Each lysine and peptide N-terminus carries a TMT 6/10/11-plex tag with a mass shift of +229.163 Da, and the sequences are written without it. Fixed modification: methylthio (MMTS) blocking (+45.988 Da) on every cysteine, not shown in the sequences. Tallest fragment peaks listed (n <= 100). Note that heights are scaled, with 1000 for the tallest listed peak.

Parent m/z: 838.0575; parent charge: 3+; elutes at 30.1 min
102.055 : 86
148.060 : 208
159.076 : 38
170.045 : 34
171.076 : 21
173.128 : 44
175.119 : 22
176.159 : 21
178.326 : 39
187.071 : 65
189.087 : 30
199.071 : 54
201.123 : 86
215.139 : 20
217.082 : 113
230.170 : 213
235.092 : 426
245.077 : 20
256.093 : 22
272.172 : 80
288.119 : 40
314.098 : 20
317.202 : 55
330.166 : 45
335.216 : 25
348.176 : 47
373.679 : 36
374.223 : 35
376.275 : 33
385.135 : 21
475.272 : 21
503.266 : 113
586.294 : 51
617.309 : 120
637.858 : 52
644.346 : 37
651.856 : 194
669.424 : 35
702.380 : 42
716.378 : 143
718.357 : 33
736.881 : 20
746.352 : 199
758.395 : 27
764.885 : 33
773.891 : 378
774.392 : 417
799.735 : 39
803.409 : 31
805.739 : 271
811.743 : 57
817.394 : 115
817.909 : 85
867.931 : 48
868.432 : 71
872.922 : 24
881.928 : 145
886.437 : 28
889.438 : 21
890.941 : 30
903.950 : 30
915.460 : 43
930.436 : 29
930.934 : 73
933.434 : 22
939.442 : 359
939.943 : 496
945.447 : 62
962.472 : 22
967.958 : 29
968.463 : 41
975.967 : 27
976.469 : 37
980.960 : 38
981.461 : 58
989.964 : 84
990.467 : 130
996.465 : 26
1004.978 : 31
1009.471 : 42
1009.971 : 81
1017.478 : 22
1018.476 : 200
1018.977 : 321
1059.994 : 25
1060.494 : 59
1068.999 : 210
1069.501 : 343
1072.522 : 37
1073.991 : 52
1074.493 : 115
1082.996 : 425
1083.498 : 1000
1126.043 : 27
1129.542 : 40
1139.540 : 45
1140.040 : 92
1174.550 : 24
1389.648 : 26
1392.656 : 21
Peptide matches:
* SGENEAQKEDSEDTGELSE (confidence 0.99)
Modified residues: only the fixed ones; Monoisotopic mass: 2511.1502 Da; Bond coverage: 17 of 18; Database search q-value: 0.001; From protein: SH3 domain-binding glutamic acid-rich protein (Sh3bgr, Q9WUZ7); Location: 136-154; Neutral mass: 2511.151 Da; Specificity: one end was not made by the enzyme; Stretches of unproven order: S11-E12
Ion assignments: 102.06 -> immonium E, 148.06 -> y1, 159.08 -> TG internal, 173.13 -> LS-CO internal, 187.07 -> GE internal, 201.12 -> LS internal, 217.08 -> y2-H2O, 230.17 -> intact tag, 235.09 -> y2, 245.08 -> ED internal, 288.12 -> TGE internal, 317.20 -> b1, 330.17 -> y3-H2O, 348.18 -> y3, 374.22 -> b2, 475.27 -> a3, 503.27 -> b3, 617.31 -> b4, 651.86 -> b8^2, 716.38 -> b9^2, 718.36 -> a5, 746.35 -> b5, 764.89 -> b10-H2O^2, 773.89 -> b10^2, 774.39 -> b10^2+i, 817.39 -> b6, 872.92 -> b12-H2O^2, 881.93 -> b12^2, 930.44 -> b13-H2O^2, 930.93 -> b13-NH3^2, 939.44 -> b13^2, 939.94 -> b13^2+i, 945.45 -> b7, 980.96 -> b14-H2O^2, 981.46 -> b14-NH3^2, 989.96 -> b14^2, 990.47 -> b14^2+i, 1009.47 -> b15-H2O^2, 1009.97 -> b15-NH3^2, 1018.48 -> b15^2, 1018.98 -> b15^2+i, 1073.99 -> b16-H2O^2, 1074.49 -> b16-NH3^2, 1083.00 -> b16^2, 1083.50 -> b16^2+i, 1139.54 -> b17^2, 1140.04 -> b17^2+i, 1174.55 -> b18-NH3^2

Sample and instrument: Sample source (organism): Mus musculus. Experimental condition: strain: C57BL/6J; material: quadriceps muscle; extract: TiO2 phosphopeptide enrichment (acetyl-lysine flow-through); sex: female; mixed groups: young, aged, aged + Corylin, pooled reference. Proteolysis was carried out with trypsin. Spectrometer: Orbitrap Fusion Lumos.